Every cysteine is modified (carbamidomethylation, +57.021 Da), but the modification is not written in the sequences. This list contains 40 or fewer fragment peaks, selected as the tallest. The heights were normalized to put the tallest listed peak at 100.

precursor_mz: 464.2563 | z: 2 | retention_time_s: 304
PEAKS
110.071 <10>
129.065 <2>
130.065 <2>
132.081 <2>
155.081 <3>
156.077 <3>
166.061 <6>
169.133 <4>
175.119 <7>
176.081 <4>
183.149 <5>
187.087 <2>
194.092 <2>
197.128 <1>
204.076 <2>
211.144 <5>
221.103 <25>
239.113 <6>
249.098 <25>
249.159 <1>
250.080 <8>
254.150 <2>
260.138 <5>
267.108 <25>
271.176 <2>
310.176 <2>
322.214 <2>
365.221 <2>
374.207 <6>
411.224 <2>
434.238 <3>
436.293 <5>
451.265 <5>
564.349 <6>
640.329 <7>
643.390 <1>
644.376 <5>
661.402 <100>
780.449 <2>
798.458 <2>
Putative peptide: EHPLYLR
Chance of being right: 0.99
Lower-ranked matches: n/a
Molecular formula: C43H66N12O11 | Intensity explained: 69% | Bonds covered: 5 of 6 | Stretches of unproven order: Y5-L6
Assigned peaks:
- y1, 175.12
- y3, 451.27
- y4, 564.35
- y5, 661.40
- y6, 798.46
- b2, 267.11
- y2-NH3, 271.18
- y3-NH3, 434.24
- y5-NH3, 644.38
- b2-H2O, 249.10
- a2, 239.11
- internal PL-CO, 183.15
- internal PL, 211.14
- internal PLY, 374.21
- immonium H, 110.07

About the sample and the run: The protein sample was treated with trypsin for digestion. Measurements were performed with Orbitrap Fusion Lumos as the instrument.